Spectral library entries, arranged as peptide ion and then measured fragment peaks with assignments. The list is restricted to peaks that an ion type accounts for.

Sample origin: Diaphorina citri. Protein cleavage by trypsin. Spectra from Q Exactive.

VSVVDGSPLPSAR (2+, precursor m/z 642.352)
```
159.113   26.0 a2
169.097   15.5 b2-H2O
171.149   25.9 VV-CO internal
175.119   22.4 y1
187.108   47.9 b2
199.144   10.9 VV internal
211.145   8.0 PL internal
215.102   9.0 VD internal
268.165   76.0 b3-H2O
286.175   33.3 b3
314.171   9.0 VVD internal
359.156   7.2 VDGS internal
385.244   6.4 b4
401.201   5.5 SVVD internal
413.214   7.7 y4-NH3
430.243   29.5 y4
640.377   79.8 y6
727.408   18.0 y7
766.419   6.5 y8-H2O
784.430   76.3 y8
881.451   7.5 y9-H2O
899.457   100.0 y9
998.528   48.0 y10
```
Assignment confidence: secure

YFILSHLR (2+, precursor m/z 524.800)
```
86.097   62.5 imm(L/I)
110.072   10.1 imm(H)
120.081   57.0 imm(F)
136.075   100.0 imm(Y)
175.119   21.4 y1
251.148   5.3 HL internal
283.143   72.1 a2
311.138   42.5 b2
338.182   6.6 LSH internal
408.238   3.7 y3-NH3
425.260   9.1 y3
512.295   24.7 y4
625.376   39.6 y5
738.463   47.4 y6
885.526   6.5 y7
```
Assignment confidence: secure

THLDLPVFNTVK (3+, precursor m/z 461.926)
```
110.071   29.9 imm(H)
120.081   72.5 imm(F)
129.102   20.1 y1-H2O
130.086   13.0 y1-NH3
147.112   22.1 y1
169.133   25.4 PV-CO internal
197.128   10.0 PV internal
239.113   50.5 b2
246.180   15.6 y2
262.118   25.4 FN internal
345.154   19.8 FNT-H2O internal
347.229   16.2 y3
352.198   20.6 b3
363.166   17.4 FNT internal
366.174   12.1 HLD internal
467.225   79.0 b4
552.314   26.1 a5
562.299   9.6 b5-H2O
580.308   100.0 b5
608.342   66.8 y5
707.408   26.4 y6
```
Assignment confidence: secure

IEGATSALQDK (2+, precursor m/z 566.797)
```
84.045   4.2 imm(E-H2O)
84.081   11.7 imm(K-NH3)
86.097   100.0 imm(L/I)
101.071   4.5 imm(Q)
102.055   6.1 imm(E)
129.102   18.9 y1-H2O
130.086   3.1 y1-NH3
147.113   7.5 y1
187.071   3.1 EG internal
215.139   37.0 a2
243.134   21.7 b2
244.094   3.1 QD internal
262.140   3.5 y2
300.154   8.8 b3
372.189   3.0 y3-H2O
373.174   3.9 y3-NH3
390.200   4.0 y3
503.282   5.8 y4
661.352   3.9 y6
762.396   10.5 y7
890.452   25.1 y9
1019.490   6.1 y10
```
Assignment confidence: secure

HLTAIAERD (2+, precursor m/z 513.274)
```
74.061   7.1 imm(T)
84.045   22.8 imm(E-H2O)
86.097   32.9 imm(L/I)
102.055   10.9 imm(E)
110.072   100.0 imm(H)
223.155   56.7 a2
251.150   50.3 b2
490.229   5.3 y4
504.268   6.6 precursor-H2O²⁺
603.310   3.8 y5
674.347   11.7 y6
775.396   57.7 y7
888.484   17.2 y8
```
Assignment confidence: secure